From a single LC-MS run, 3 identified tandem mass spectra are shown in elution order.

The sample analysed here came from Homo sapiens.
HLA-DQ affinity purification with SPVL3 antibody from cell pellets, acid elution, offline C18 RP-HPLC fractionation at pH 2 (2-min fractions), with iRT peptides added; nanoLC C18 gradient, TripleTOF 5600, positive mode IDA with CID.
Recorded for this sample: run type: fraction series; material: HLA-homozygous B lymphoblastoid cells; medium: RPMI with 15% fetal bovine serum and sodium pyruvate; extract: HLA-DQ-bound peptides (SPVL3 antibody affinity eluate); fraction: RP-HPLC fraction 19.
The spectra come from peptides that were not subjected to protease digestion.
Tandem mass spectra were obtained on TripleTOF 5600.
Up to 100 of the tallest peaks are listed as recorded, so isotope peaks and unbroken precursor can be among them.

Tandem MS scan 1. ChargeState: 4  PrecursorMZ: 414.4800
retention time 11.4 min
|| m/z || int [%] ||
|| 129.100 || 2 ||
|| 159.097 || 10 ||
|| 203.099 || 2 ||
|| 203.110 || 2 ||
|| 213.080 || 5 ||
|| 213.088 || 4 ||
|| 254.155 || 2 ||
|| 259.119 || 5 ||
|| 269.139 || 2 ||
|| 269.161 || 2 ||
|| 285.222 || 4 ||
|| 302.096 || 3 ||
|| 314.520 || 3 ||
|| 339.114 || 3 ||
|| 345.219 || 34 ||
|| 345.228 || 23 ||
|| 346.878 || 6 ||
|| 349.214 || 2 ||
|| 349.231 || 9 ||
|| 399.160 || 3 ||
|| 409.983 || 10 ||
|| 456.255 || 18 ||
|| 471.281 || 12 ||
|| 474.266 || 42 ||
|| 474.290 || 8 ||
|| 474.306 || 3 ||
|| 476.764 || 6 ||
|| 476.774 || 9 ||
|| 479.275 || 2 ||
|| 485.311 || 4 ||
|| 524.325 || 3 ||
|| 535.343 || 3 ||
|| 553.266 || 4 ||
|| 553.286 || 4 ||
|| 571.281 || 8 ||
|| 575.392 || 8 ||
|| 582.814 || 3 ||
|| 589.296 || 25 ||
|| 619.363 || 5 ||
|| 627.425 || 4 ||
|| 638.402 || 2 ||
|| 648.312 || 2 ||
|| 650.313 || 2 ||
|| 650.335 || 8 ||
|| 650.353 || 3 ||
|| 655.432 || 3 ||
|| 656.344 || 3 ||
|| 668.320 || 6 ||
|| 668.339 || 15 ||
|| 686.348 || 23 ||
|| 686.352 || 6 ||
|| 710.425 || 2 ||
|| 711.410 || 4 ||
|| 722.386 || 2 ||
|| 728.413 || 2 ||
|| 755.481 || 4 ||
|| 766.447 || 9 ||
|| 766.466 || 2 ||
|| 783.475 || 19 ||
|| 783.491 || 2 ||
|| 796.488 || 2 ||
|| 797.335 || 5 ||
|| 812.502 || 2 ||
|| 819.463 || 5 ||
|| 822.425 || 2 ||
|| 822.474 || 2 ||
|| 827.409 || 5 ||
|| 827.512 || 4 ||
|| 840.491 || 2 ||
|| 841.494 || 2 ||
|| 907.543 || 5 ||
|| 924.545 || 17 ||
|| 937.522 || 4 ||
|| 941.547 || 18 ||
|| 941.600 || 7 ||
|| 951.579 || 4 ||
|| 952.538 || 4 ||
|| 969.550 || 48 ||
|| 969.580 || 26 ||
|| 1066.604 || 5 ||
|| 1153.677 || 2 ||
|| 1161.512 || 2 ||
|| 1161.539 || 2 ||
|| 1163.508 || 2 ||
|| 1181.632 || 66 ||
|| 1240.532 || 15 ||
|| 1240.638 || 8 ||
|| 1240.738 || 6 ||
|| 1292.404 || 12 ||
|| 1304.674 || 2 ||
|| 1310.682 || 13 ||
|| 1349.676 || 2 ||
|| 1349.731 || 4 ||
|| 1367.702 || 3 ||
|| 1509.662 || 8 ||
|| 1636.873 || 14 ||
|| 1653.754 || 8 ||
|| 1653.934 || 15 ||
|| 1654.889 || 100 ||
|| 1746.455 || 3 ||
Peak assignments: 302.096 = internal-DEG, 345.228 = y3, 409.983 = p-H2O^4, 456.255 = y4-H2O, 474.266 = y4, 476.774 = b7-NH3^2, 524.325 = b4-H2O, 571.281 = y5-H2O, 582.814 = b9-NH3^2, 589.296 = y5, 627.425 = a5, 638.402 = b5-NH3, 655.432 = b5, 668.339 = y6-H2O, 686.348 = y6, 766.466 = b6-NH3, 783.491 = b6, 952.538 = b7-NH3, 969.550 = b7, 1066.604 = b8, 1181.632 = b9, 1310.682 = b10, 1349.676 = b11-H2O, 1367.702 = b11, 1654.889 = p
Best candidate: KRKELQWPDEGIR
Reliability: 0.99

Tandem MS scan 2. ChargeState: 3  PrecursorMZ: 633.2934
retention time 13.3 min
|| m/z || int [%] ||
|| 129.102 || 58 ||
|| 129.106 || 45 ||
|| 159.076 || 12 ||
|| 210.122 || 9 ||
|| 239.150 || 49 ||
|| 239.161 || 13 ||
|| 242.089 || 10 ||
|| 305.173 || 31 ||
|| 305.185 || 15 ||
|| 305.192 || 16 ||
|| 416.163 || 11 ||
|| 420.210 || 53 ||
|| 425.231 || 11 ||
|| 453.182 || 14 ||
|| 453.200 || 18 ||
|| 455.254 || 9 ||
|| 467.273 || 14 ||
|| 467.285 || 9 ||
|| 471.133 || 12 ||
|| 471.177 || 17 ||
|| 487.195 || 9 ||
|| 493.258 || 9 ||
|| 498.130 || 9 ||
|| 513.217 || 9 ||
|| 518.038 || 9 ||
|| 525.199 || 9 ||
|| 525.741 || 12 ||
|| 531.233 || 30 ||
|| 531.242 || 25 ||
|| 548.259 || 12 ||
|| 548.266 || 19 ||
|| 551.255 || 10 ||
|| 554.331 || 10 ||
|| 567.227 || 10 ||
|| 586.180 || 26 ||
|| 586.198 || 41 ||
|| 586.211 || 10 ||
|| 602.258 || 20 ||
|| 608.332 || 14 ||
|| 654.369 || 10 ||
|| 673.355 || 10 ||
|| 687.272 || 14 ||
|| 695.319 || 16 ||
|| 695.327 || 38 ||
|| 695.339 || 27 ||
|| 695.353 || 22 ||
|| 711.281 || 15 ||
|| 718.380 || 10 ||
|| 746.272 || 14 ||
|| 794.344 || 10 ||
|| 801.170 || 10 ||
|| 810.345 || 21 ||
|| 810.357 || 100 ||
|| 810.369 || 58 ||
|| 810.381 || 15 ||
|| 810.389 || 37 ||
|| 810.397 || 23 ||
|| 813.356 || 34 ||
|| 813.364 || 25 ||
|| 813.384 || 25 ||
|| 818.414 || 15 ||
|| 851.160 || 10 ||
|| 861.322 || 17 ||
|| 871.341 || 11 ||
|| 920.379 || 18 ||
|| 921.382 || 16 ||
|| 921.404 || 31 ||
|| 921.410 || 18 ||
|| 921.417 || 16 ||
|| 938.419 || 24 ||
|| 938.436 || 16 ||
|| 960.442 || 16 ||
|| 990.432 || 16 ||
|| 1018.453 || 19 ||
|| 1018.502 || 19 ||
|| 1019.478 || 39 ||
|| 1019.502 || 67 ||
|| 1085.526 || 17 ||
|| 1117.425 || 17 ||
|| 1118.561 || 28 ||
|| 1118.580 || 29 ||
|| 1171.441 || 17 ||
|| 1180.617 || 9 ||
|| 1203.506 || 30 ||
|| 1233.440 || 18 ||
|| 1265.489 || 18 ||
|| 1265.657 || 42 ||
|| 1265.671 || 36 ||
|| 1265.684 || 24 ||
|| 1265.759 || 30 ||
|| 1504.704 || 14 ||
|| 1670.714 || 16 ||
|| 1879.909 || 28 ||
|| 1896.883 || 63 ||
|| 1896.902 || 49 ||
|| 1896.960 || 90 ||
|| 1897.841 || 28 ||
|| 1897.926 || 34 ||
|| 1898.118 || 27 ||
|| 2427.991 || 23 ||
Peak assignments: 129.102 = y1-H2O, 305.185 = y3, 420.210 = y4, 531.242 = y5-NH3, 548.266 = y5, 602.258 = b10^2, 695.339 = y6, 810.357 = y7, 813.364 = b7, 921.404 = y8-NH3, 938.419 = y8, 960.442 = b8, 1203.506 = b10, 1670.714 = y14, 1897.841 = p
Best candidate: VKPEEDDFQDFQDASK
Reliability: 0.90

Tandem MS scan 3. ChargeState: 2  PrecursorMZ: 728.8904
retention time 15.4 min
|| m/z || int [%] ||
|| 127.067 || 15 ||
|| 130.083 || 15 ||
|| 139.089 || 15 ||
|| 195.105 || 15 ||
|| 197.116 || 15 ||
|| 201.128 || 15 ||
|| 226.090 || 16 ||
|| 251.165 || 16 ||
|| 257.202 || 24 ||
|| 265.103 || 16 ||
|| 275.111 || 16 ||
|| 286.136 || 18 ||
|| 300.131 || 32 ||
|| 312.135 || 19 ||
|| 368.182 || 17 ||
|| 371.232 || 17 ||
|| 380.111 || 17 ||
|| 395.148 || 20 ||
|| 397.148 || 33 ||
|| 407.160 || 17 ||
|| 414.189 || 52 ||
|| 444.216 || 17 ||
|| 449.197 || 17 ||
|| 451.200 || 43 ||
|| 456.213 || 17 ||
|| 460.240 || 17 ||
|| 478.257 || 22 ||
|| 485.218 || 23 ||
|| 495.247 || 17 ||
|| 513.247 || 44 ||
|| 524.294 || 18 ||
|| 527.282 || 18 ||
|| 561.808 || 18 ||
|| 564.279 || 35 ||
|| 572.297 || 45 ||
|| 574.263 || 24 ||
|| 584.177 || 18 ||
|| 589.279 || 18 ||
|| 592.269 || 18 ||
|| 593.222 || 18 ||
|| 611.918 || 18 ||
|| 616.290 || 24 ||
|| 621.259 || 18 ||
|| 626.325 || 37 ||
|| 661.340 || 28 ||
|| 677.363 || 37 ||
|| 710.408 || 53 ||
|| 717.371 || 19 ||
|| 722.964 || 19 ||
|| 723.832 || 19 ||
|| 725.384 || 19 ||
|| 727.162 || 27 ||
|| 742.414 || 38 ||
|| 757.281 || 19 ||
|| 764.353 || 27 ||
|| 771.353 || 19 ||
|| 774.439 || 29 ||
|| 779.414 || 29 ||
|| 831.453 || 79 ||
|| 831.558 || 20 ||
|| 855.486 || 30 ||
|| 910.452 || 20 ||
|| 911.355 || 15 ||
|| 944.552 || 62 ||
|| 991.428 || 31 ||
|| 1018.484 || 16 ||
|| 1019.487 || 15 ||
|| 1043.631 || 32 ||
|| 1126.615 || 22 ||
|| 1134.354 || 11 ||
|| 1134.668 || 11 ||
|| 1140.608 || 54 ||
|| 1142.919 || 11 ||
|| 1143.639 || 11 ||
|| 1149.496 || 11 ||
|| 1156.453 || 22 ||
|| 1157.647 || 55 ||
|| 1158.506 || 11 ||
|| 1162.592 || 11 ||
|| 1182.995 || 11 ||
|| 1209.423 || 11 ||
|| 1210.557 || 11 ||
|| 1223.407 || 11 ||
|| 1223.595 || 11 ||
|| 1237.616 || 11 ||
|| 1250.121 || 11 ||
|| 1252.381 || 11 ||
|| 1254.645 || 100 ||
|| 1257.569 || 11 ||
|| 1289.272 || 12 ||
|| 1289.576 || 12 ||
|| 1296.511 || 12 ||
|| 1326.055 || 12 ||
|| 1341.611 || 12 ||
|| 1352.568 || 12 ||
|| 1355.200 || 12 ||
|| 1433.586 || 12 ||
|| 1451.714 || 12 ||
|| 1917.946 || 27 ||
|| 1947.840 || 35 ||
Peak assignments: 300.131 = b3, 397.148 = b4-NH3, 513.247 = b5, 626.325 = b6, 661.340 = y6, 774.439 = y7, 779.414 = b8-NH3, 831.453 = y8, 944.552 = y9, 1043.631 = y10, 1140.608 = y11-NH3, 1157.647 = y11, 1237.616 = b12-NH3, 1254.645 = b12
Best candidate: NGQNVIGLKDSQIA
Reliability: 0.90